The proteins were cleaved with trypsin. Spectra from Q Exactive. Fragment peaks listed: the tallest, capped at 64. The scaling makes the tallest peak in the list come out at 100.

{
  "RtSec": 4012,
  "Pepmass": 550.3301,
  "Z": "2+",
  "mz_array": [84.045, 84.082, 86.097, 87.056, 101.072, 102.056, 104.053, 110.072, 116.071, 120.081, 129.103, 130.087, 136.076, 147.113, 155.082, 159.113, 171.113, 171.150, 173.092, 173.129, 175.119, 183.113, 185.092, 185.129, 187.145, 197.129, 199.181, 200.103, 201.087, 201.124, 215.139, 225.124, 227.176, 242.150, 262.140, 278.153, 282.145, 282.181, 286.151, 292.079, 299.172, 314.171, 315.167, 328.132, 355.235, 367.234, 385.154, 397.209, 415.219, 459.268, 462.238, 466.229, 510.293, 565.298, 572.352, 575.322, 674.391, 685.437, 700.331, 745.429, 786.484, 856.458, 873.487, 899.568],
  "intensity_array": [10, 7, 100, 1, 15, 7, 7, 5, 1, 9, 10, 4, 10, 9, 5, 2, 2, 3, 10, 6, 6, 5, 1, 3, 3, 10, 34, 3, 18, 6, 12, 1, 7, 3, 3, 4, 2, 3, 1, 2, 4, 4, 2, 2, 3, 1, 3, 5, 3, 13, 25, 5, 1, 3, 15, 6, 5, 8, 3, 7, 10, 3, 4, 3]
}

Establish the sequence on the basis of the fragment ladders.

The precursor at m/z 550.3301 with charge 2+ has a neutral mass of 1098.646 Da.

Reading from the C-terminal end, the y series starts at water plus a proton (19.018):
y1 147.113: +128.095 = K
y2 278.153: +131.040 = M
y4 462.238: +184.085 = perhaps P + S (order unknown)
y5 575.322: +113.084 = L/I
y6 674.391: +99.069 = V
y7 745.429: +71.038 = A
y8 873.487: +128.058 = Q
Final y -> MH+: 226.17 = perhaps L/I + L/I

Start at 1.007 (a proton) and follow the b series from the N-terminus:
b2 227.176: +226.169 = perhaps L/I + L/I
b3 355.235: +128.059 = Q

What the steps support is [226.169 Da]QAVL[184.085 Da]MK; they leave the rest open. Mass does not tell L from I, so L stands for either.

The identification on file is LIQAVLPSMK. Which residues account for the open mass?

226.169: LI, 226.168 by calculation
184.085: PS, 184.085 by calculation
The whole peptide comes to 1098.647 Da, against 1098.646 measured.

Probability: 99%
Explained peaks: imm(Q-NH3) = 84.05 | imm(K-NH3) = 84.08 | imm(L/I) = 86.10 | imm(Q) = 101.07 | imm(M) = 104.05 | y1-H2O = 129.10 | y1-NH3 = 130.09 | y1 = 147.11 | internal AV = 171.11 | internal PS = 185.09 | a2 = 199.18 | internal QA = 200.10 | b2 = 227.18 | internal IQ = 242.15 | y2 = 278.15 | internal QAV = 299.17 | b3 = 355.24 | y4 = 462.24 | y5 = 575.32 | y6 = 674.39 | y7 = 745.43 | y8-NH3 = 856.46 | y8 = 873.49